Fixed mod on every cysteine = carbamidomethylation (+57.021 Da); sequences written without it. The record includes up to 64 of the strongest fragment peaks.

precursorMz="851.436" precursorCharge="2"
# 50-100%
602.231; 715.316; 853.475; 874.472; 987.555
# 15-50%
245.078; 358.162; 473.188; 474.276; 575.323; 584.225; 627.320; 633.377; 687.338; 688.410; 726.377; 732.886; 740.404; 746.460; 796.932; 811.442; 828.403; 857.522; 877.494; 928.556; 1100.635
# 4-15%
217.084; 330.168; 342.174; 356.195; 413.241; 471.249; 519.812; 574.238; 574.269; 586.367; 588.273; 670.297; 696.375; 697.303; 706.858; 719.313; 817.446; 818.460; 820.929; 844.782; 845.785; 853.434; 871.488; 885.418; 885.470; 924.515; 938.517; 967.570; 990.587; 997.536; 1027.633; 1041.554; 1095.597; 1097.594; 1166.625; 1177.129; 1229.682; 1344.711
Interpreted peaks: 474.276 [y(4)], 575.323 [y(5) +T], 688.410 [y(6) +L], 817.446 [y(7) +E], 874.472 [y(8) +G], 987.555 [y(9) +L], 1100.635 [y(10) +I], 1229.682 [y(11) +E], 1344.711 [y(12) +D], 245.078 [b(2) +DE], 358.162 [b(3) +I], 473.188 [b(4) +D], 602.231 [b(5) +E], 715.316 [b(6) +I], 828.403 [b(7) +L], 885.418 [b(8) +G], 584.225 [b(5)-H2O], 697.303 [b(6)-H2O], 217.084 [a(2)], 330.168 [a(3)], 574.238 [a(5)], 413.241 [internal-EILG], 471.249 [internal-IDEI]
Putative IDs:
  DEIDEILGELTPVMK (confident)
Share of listed intensity explained: 51% | Backbone bonds with an ion: 10 of 14 | Measured neutral mass: 1700.857 Da
Probable second peptide in the scan: SMAGNIIPAVATTNAIVAGITVLQAR, 3+, precursor 851.48. Ions: 574.269 [b(6)], 586.367 [y(5)], 857.522 [y(8)], 928.556 [y(9)], 1027.633 [y(10)]

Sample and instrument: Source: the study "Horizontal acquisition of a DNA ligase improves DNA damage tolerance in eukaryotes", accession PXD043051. Sample species: Adineta vaga. Conditions of this sample: material: whole animal soluble protein extract. For digestion, trypsin was used. Which instrument? timsTOF Pro.